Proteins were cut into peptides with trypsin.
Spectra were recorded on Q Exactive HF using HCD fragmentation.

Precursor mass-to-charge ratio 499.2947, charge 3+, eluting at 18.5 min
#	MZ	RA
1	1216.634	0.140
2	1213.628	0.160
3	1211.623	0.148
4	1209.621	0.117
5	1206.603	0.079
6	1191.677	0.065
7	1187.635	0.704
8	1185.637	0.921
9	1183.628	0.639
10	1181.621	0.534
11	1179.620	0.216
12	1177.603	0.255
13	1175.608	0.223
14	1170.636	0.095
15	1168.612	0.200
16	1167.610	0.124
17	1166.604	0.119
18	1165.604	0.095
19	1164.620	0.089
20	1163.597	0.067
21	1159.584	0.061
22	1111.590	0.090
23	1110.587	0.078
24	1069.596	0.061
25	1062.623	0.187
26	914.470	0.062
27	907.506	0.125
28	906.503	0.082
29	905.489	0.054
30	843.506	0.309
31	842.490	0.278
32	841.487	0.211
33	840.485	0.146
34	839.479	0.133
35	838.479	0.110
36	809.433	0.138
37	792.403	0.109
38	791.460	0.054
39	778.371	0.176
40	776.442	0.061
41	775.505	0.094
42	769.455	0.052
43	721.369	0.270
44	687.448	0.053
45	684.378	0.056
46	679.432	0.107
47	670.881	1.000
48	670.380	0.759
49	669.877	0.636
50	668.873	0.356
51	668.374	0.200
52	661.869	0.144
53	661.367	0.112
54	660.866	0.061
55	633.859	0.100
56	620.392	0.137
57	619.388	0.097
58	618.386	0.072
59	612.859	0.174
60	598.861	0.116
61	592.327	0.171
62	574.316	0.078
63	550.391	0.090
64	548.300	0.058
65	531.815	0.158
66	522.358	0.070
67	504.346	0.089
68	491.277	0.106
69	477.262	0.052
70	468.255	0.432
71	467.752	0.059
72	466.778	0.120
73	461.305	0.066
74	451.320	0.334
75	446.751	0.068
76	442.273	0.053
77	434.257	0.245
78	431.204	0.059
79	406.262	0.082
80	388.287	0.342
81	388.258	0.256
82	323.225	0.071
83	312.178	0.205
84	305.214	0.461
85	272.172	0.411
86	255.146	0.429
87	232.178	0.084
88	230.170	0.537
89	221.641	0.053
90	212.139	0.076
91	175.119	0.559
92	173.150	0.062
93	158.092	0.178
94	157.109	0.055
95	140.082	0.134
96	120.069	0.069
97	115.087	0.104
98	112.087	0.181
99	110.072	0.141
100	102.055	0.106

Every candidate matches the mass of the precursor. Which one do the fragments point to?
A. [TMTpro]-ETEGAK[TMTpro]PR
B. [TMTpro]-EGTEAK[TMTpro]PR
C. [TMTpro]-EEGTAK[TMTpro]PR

Answer B: [TMTpro]-EGTEAK[TMTpro]PR. Matches among the b and y ions: 10 for A, 12 for B and 10 for C.

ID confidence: confident, 99%
Fragment ions: 102.055 imm. E | 112.087 imm. R-17 | 157.109 y1-18 | 158.092 y1-17 | 175.119 y1 | 255.146 y2-17 | 272.172 y2 | 305.214 whole tag | 388.258 y4^2 | 406.262 a1 | 434.257 b1 | 491.277 b2 | 531.815 y7^2 | 574.316 b3-18 | 592.327 b3 | 612.859 b6^2 | 687.448 y3-17 | 721.369 b4 | 775.505 y4 | 792.403 b5 | 1062.623 y7